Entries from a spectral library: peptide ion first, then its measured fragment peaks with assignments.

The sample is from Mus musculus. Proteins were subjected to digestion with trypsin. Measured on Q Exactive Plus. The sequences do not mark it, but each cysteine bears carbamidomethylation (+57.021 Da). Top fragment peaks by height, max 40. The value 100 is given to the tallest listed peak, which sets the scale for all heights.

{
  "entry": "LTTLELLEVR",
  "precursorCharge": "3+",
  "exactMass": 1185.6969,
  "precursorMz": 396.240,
  "ions": [
  {"peak_mz": 84.045, "h": 8, "label": "E-H2O immonium"},
  {"peak_mz": 86.097, "h": 100, "label": "L/I immonium"},
  {"peak_mz": 102.055, "h": 13, "label": "E immonium"},
  {"peak_mz": 130.050, "h": 3},
  {"peak_mz": 136.076, "h": 3},
  {"peak_mz": 142.123, "h": 3},
  {"peak_mz": 158.092, "h": 7, "label": "y1-NH3"},
  {"peak_mz": 169.134, "h": 2},
  {"peak_mz": 175.119, "h": 20, "label": "y1"},
  {"peak_mz": 185.092, "h": 4},
  {"peak_mz": 187.144, "h": 16, "label": "a2"},
  {"peak_mz": 197.128, "h": 6, "label": "b2-H2O"},
  {"peak_mz": 199.180, "h": 4},
  {"peak_mz": 215.139, "h": 16, "label": "b2"},
  {"peak_mz": 243.134, "h": 11, "label": "internal LE"},
  {"peak_mz": 257.161, "h": 5, "label": "y2-NH3"},
  {"peak_mz": 274.187, "h": 40, "label": "y2"},
  {"peak_mz": 280.167, "h": 5},
  {"peak_mz": 298.176, "h": 19, "label": "b3-H2O"},
  {"peak_mz": 316.185, "h": 4, "label": "b3"},
  {"peak_mz": 326.171, "h": 4, "label": "internal TLE-H2O"},
  {"peak_mz": 344.181, "h": 7, "label": "internal TLE"},
  {"peak_mz": 356.219, "h": 4, "label": "internal LEL"},
  {"peak_mz": 368.194, "h": 3},
  {"peak_mz": 385.217, "h": 7, "label": "y3-H2O"},
  {"peak_mz": 386.208, "h": 2},
  {"peak_mz": 403.230, "h": 48, "label": "y3"},
  {"peak_mz": 409.210, "h": 3},
  {"peak_mz": 411.261, "h": 6, "label": "b4-H2O"},
  {"peak_mz": 427.217, "h": 4},
  {"peak_mz": 429.270, "h": 4, "label": "b4"},
  {"peak_mz": 439.255, "h": 3},
  {"peak_mz": 445.229, "h": 5, "label": "internal TTLE"},
  {"peak_mz": 516.314, "h": 31, "label": "y4"},
  {"peak_mz": 522.292, "h": 5},
  {"peak_mz": 531.291, "h": 2},
  {"peak_mz": 540.303, "h": 5, "label": "b5-H2O"},
  {"peak_mz": 558.316, "h": 3, "label": "b5"},
  {"peak_mz": 629.397, "h": 11, "label": "y5"},
  {"peak_mz": 758.440, "h": 6, "label": "y6"}
]
}
Chance of being right: 99%

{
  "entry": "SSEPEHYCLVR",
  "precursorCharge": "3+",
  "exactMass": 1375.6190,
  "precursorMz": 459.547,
  "ions": [
  {"peak_mz": 102.055, "h": 23, "label": "E immonium"},
  {"peak_mz": 110.072, "h": 17, "label": "H immonium"},
  {"peak_mz": 120.081, "h": 5},
  {"peak_mz": 128.107, "h": 4},
  {"peak_mz": 129.066, "h": 8},
  {"peak_mz": 129.102, "h": 9},
  {"peak_mz": 136.076, "h": 10, "label": "Y immonium"},
  {"peak_mz": 147.076, "h": 14, "label": "a2"},
  {"peak_mz": 157.061, "h": 6, "label": "b2-H2O"},
  {"peak_mz": 158.092, "h": 4, "label": "y1-NH3"},
  {"peak_mz": 175.072, "h": 7, "label": "b2"},
  {"peak_mz": 175.119, "h": 24, "label": "y1"},
  {"peak_mz": 183.113, "h": 6},
  {"peak_mz": 185.165, "h": 22},
  {"peak_mz": 189.087, "h": 4},
  {"peak_mz": 197.128, "h": 4},
  {"peak_mz": 199.107, "h": 5},
  {"peak_mz": 201.123, "h": 100},
  {"peak_mz": 213.160, "h": 9},
  {"peak_mz": 215.139, "h": 6},
  {"peak_mz": 229.118, "h": 21},
  {"peak_mz": 235.107, "h": 4},
  {"peak_mz": 303.177, "h": 5},
  {"peak_mz": 361.179, "h": 4},
  {"peak_mz": 387.271, "h": 4, "label": "y3"},
  {"peak_mz": 390.209, "h": 21},
  {"peak_mz": 424.216, "h": 17, "label": "y6++"},
  {"peak_mz": 490.224, "h": 4},
  {"peak_mz": 503.294, "h": 7},
  {"peak_mz": 537.263, "h": 14, "label": "y8++"},
  {"peak_mz": 547.303, "h": 13, "label": "y4"},
  {"peak_mz": 560.315, "h": 54},
  {"peak_mz": 591.272, "h": 12},
  {"peak_mz": 592.779, "h": 11, "label": "y9-H2O++"},
  {"peak_mz": 671.346, "h": 9},
  {"peak_mz": 689.357, "h": 55},
  {"peak_mz": 704.357, "h": 27},
  {"peak_mz": 710.365, "h": 22, "label": "y5"},
  {"peak_mz": 847.423, "h": 11, "label": "y6"},
  {"peak_mz": 976.466, "h": 5, "label": "y7"}
]
}
Chance of being right: 99%